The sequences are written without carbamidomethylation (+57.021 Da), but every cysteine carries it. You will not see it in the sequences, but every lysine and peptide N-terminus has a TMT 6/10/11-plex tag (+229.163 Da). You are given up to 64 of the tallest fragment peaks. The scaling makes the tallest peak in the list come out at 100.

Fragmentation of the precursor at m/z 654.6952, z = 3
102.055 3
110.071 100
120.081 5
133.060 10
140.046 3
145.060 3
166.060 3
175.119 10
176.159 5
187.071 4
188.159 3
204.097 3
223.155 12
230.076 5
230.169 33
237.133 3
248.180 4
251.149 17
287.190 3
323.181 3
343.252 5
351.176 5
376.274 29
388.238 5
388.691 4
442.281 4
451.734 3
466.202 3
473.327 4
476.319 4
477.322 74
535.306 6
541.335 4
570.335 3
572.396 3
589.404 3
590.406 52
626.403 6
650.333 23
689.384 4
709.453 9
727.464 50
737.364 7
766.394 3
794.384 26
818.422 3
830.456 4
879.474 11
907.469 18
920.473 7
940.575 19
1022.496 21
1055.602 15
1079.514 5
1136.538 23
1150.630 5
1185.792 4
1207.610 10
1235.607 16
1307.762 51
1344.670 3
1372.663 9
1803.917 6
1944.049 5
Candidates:
#1 GTFDSGLN(deam)GGVHLTK: 0.99
Modified residues: deamidation on N8 | Chemical formula: C81[13C]8H142N20[15N]2O27 | Calculated monoisotopic mass: 1961.0624 Da | Precursor error: +0.7 ppm | Explained intensity: 78% | Cleavages seen: 14 of 14 | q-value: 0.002 | Order not fixed by the main ion series: none
Ions assigned:
102.055 3 ?
110.071 100 H immonium
120.081 5 F immonium
133.060 10 ?
140.046 3 ?
145.060 3 internal SG
166.060 3 ?
175.119 10 ?
176.159 5 ?
187.071 4 ?
188.159 3 ?
204.097 3 ?
223.155 12 internal HL-CO
230.076 5 internal N(deam)GG
230.169 33 cleaved tag
237.133 3 internal VH
248.180 4 ?
251.149 17 internal HL
287.190 3 b1
323.181 3 ?
343.252 5 ?
351.176 5 internal GGVH
376.274 29 y1
388.238 5 b2
388.691 4 ?
442.281 4 y6++
451.734 3 ?
466.202 3 ?
473.327 4 ?
476.319 4 ?
477.322 74 y2
535.306 6 b3
541.335 4 ?
570.335 3 ?
572.396 3 y3-H2O
589.404 3 ?
590.406 52 y3
626.403 6 ?
650.333 23 b4
689.384 4 ?
709.453 9 y4-H2O
727.464 50 y4
737.364 7 b5
766.394 3 a6
794.384 26 b6
818.422 3 ?
830.456 4 ?
879.474 11 a7
907.469 18 b7
920.473 7 ?
940.575 19 y7
1022.496 21 b8
1055.602 15 y8
1079.514 5 b9
1136.538 23 b10
1150.630 5 ?
1185.792 4 ?
1207.610 10 a11
1235.607 16 b11
1307.762 51 ?
1344.670 3 a12
1372.663 9 b12
1803.917 6 ?
1944.049 5 ?

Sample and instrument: The specimen is from Nematostella vectensis. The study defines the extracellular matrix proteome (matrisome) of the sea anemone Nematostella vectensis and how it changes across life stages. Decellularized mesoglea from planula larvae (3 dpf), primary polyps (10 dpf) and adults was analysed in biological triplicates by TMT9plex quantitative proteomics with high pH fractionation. Experimental condition: material: decellularized mesoglea (extracellular matrix). The digest was prepared with trypsin. What were the spectra measured on? Q Exactive.